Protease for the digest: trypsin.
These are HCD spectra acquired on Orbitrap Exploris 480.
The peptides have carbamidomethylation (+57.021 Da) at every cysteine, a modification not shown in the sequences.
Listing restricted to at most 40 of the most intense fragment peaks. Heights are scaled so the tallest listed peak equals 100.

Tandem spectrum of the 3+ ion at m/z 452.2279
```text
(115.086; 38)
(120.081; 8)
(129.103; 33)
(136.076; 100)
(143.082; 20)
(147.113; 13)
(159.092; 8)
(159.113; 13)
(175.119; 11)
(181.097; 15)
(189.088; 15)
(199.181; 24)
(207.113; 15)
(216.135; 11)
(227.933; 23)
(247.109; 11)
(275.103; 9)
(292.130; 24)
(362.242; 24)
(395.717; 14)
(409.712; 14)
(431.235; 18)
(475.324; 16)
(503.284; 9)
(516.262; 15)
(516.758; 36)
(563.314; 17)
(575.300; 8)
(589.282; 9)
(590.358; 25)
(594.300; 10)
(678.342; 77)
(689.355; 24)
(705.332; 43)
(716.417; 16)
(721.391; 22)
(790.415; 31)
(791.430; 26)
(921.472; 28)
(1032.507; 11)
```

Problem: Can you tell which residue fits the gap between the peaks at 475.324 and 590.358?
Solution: The match is aspartate (D): gap 115.034, residue mass 115.027.

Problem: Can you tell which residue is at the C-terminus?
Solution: K (lysine).

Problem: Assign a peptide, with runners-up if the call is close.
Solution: AAYQEAMDISKK
Conf.: confident, 99%

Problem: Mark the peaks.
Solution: a2 at 115.086, y1-H2O at 129.103, imm. Y at 136.076, b2 at 143.082, y1 at 147.113, y3 at 362.242, y4 at 475.324, y9-H2O^2 at 516.262, y9-NH3^2 at 516.758, y5 at 590.358, y6 at 721.391, y8 at 921.472, y9-NH3 at 1032.507

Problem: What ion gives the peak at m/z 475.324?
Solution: The ion y4 accounts for m/z 475.324: the last 4 residues (ISKK), charge 1+.

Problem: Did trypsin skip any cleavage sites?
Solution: Missed cleavage count: 1; located after K11.